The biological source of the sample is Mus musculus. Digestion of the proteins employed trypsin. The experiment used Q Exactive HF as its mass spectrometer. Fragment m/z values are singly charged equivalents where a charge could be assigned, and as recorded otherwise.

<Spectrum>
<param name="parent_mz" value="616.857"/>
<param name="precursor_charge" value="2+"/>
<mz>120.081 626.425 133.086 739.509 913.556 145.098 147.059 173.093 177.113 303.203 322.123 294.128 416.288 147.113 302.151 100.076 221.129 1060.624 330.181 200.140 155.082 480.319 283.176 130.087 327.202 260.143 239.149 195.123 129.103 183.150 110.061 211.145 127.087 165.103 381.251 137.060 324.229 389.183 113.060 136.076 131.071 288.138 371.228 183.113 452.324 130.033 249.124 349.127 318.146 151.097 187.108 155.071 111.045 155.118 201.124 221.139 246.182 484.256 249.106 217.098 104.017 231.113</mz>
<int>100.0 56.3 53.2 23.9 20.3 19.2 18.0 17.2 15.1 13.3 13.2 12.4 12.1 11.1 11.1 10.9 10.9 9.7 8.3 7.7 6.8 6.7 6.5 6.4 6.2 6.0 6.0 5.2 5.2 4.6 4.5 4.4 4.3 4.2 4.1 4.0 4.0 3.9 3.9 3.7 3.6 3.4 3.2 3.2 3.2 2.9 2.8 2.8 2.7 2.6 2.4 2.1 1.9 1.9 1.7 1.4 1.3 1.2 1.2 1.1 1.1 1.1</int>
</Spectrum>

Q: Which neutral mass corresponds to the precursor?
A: 1231.699 Da, calculated as (m/z − 1.00728) × 2.

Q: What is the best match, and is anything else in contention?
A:
1. ATFC[+71.0371]LPILGVK (90%)

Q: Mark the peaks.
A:
147.113 y1
246.182 y2
303.203 y3
416.288 y4
626.425 y6
739.509 y7
913.556 y8
1060.624 y9
173.093 b2
129.103 y1-H2O
130.087 y1-NH3
155.082 b2-H2O
302.151 b3-H2O
145.098 a2
183.150 int LP-CO
211.145 int LP
221.129 int TF-CO
231.113 int TF-H2O
249.124 int TF
260.143 int C[+71.0371]L-CO
288.138 int C[+71.0371]L
294.128 int FC[+71.0371]-CO
322.123 int FC[+71.0371]
324.229 int LPI
381.251 int PILG
480.319 int PILGV
120.081 imm(F)